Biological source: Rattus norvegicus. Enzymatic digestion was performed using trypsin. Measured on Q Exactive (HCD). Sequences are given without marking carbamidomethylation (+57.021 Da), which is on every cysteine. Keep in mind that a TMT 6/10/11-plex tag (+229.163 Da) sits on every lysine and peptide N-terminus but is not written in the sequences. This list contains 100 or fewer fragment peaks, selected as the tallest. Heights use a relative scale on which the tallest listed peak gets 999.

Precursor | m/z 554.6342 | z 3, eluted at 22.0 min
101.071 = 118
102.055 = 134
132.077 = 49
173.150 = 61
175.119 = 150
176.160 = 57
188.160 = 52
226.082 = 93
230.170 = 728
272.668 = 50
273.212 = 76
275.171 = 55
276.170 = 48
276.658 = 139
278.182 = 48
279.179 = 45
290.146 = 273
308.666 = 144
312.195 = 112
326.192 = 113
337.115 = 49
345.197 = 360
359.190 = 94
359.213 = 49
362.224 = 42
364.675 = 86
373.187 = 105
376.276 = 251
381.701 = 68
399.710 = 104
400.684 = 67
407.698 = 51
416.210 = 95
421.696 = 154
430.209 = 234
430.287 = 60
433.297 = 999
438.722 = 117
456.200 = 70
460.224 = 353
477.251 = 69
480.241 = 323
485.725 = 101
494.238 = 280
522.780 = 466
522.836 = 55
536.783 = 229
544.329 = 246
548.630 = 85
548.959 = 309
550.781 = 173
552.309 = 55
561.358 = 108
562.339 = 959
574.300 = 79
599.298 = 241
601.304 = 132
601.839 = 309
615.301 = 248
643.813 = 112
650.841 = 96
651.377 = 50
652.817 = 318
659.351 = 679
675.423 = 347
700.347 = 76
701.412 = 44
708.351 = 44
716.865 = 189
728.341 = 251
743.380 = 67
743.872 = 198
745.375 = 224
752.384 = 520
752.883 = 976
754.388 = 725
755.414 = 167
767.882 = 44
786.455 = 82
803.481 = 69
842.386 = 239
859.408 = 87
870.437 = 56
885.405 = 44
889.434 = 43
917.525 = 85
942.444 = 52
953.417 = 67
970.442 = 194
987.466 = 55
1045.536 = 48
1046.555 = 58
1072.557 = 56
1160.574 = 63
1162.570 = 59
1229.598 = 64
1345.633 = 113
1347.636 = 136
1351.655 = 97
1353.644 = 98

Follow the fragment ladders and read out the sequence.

Precursor neutral mass is 1660.881 Da (m/z 554.6342, charge state 3+).

y fragments, read from the C-terminus, starting with one water and one proton (19.018):
y1 376.276: +357.258 = K(+229.16)
y2 433.297: +57.021 = G
y3 562.339: +129.042 = E
y4 675.423: +113.084 = L/I
y5 803.481: +128.058 = Q
y6 917.525: +114.044 = N
Last y ion to MH+: 744.36 = an unread stretch

Take a proton (1.007) as the start and read the b series from the N-terminus:
b1 345.197: +344.190 = D with the terminal +229.16
b2 460.224: +115.027 = D
b? 859.408: +399.184 = an unread stretch
b? 987.466: +128.058 = Q
b? 1229.598: +242.132 = a gap that could be E + L/I
Mass difference, last b ion to MH+ minus H2O: 414.28 = a gap that could be G + K(+229.16)

The complement of y 917.525 lies 285.15 from b 460.224: a gap that could be E + R, or V + W

So far the sequence reads DD[285.15]NQLEGK, with masses in place of the unread parts. L stands for leucine or isoleucine, which have the same mass.

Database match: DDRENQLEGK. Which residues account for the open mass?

The gap of 285.15 is RE, calculated 285.144.
The peptide's calculated mass is 1660.879 Da.

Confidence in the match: 99%
Peak labels:
376.276: y1
433.297: y2
562.339: y3
675.423: y4
803.481: y5
917.525: y6
601.839: y8 2+
659.351: y9 2+
345.197: b1
460.224: b2
308.666: b3 2+
373.187: b4 2+
859.408: b5
430.209: b5 2+
987.466: b6
494.238: b6 2+
550.781: b7 2+
1229.598: b8
615.301: b8 2+
643.813: b9 2+
544.329: y3-H2O
272.668: y3-H2O 2+
786.455: y5-NH3
650.841: y9-NH3 2+
599.298: b3-NH3
728.341: b4-NH3
364.675: b4-NH3 2+
842.386: b5-NH3
421.696: b5-NH3 2+
970.442: b6-NH3
485.725: b6-NH3 2+
548.630: parent-H2O 3+
548.959: parent-NH3 3+
101.071: immonium Q
102.055: immonium E
230.170: intact tag